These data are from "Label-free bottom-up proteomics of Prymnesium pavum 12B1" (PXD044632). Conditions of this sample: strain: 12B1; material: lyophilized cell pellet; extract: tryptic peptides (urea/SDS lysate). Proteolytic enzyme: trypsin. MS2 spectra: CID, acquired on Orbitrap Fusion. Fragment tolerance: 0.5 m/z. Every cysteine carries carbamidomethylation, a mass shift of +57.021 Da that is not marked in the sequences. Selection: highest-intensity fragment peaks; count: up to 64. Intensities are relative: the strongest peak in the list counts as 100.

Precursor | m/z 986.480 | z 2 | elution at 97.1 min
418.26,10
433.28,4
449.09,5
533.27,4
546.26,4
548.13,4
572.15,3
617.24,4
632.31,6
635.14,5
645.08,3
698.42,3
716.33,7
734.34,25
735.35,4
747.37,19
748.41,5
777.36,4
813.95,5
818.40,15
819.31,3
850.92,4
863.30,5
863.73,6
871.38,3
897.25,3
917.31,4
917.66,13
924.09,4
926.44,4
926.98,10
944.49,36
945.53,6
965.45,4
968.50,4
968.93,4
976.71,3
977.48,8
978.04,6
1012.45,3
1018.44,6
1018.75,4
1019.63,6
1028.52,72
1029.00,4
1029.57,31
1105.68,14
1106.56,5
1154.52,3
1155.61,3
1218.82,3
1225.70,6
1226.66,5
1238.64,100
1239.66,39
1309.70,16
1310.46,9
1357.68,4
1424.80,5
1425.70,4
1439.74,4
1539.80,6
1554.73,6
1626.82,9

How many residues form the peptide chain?
Length: 19 residues.

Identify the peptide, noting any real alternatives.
{"VFVSDDAPLPLADVDGEGR": 0.99}

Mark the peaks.
418.26 [y4] | 533.27 [y5] | 632.31 [y6] | 747.37 [y7] | 818.40 [y8] | 1028.52 [y10] | 1238.64 [y12] | 1309.70 [y13] | 1424.80 [y14] | 1539.80 [y15] | 1626.82 [y16] | 813.95 [y16(2+)] | 433.28 [b4] | 734.34 [b7] | 944.49 [b9] | 1154.52 [b11] | 1225.70 [b12] | 1439.74 [b14] | 1554.73 [b15] | 716.33 [b7-18] | 926.44 [b9-18] | 977.48 [parent-18(2+)] | 735.35 [b7 13C] | 748.41 [y7 13C] | 819.31 [y8 13C] | 945.53 [b9 13C] | 1226.66 [b12 13C] | 1239.66 [y12 13C] | 1425.70 [y14 13C]

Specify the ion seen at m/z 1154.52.
Ion: b11. m/z: 1154.52. Corresponds to the first 11 residues (VFVSDDAPLPL), charge 1+.

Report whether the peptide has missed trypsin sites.
None.

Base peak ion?
The peak at m/z 1238.64 comes from y12, that is, the last 12 residues (PLPLADVDGEGR), charge 1+.

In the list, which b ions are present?
b4, b7, b9, b11, b12, b14 and b15.